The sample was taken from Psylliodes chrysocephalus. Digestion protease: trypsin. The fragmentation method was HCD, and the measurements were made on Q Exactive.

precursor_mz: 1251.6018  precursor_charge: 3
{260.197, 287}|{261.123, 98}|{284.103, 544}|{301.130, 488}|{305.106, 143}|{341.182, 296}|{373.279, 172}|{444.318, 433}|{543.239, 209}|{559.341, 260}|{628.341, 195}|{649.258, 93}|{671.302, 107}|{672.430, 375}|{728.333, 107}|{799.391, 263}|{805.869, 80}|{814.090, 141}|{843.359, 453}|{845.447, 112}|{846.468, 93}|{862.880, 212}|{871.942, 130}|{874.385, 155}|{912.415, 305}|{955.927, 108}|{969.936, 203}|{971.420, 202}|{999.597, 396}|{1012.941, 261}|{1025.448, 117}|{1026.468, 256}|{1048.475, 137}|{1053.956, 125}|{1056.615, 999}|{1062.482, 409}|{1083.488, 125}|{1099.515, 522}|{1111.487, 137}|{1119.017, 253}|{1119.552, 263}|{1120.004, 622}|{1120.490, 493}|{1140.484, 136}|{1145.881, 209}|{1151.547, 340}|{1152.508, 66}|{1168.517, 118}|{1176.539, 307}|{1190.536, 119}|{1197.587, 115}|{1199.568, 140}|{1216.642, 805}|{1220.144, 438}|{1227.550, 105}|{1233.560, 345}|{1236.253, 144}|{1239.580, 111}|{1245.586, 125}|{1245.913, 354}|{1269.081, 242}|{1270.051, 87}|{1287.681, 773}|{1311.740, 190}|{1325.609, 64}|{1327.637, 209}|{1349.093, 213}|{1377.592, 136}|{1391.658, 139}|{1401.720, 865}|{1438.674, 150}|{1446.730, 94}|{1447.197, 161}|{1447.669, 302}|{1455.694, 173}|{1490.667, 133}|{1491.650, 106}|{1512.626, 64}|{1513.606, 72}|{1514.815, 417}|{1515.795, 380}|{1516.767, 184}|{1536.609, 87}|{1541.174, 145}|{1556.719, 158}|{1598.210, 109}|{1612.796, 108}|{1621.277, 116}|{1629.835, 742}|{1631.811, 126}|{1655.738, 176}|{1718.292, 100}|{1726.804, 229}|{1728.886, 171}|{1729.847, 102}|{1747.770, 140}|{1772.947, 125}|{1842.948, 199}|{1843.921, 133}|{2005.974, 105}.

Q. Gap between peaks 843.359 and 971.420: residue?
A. The two peaks differ by 128.061; this matches glutamine (Q), residue mass 128.059.

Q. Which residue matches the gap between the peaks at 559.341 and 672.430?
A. Gap of 113.089 observed, consistent with residue mass 113.084 for leucine or isoleucine (L/I).

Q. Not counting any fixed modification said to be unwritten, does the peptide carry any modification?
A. Yes, it is modified: carbamidomethylation on C22.

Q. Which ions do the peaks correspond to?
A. 260.197 [y2] | 261.123 [internal-PY] | 284.103 [b2-NH3] | 301.130 [b2] | 341.182 [internal-PDK] | 373.279 [y3] | 444.318 [y4] | 543.239 [internal-PDKSD] | 559.341 [y5] | 671.302 [b11-H2O^2] | 672.430 [y6] | 728.333 [b6] | 843.359 [b7] | 874.385 [b14^2] | 955.927 [b15^2] | 971.420 [b8] | 999.597 [y9] | 1012.941 [b16^2] | 1053.956 [b17-NH3^2] | 1056.615 [y10] | 1062.482 [b17^2] | 1099.515 [b9] | 1111.487 [b18-NH3^2] | 1120.004 [b18^2] | 1176.539 [b19^2] | 1197.587 [y21^2] | 1216.642 [y11] | 1233.560 [b20^2] | 1245.586 [p-H2O^3] | 1245.913 [p-NH3^3] | 1269.081 [b21^2] | 1287.681 [y12] | 1327.637 [y23^2] | 1349.093 [b22^2] | 1377.592 [b23^2] | 1391.658 [y24^2] | 1401.720 [y13] | 1446.730 [y25-H2O^2] | 1447.197 [y25-NH3^2] | 1455.694 [y25^2] | 1490.667 [b12] | 1491.650 [b25^2] | 1514.815 [y14] | 1541.174 [b26^2] | 1556.719 [y27^2] | 1612.796 [y15-NH3] | 1629.835 [y15] | 1718.292 [y30-NH3^2] | 1726.804 [y30^2] | 1728.886 [y16] | 1747.770 [b14] | 1842.948 [y17] | 2005.974 [y18]

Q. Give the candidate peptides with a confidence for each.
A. WNPDKSDQKPYMQEYNVDLNAC[+57.0215]GPMVLDALIK
Confidence: very high

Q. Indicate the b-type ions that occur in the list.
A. b2, b6, b7, b8, b9, b12, b14, b15, b16, b17, b18, b19, b20, b21, b22, b23, b25 and b26.

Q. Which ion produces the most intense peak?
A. The ion at m/z 1056.615 is y10, corresponding to the last 10 residues (GPMVLDALIK), charge 1+.

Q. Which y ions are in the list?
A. y2, y3, y4, y5, y6, y9, y10, y11, y12, y13, y14, y15, y16, y17, y18, y21, y23, y24, y25, y27 and y30.

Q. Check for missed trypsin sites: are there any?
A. Cleavage was missed after K5, for a total of 1.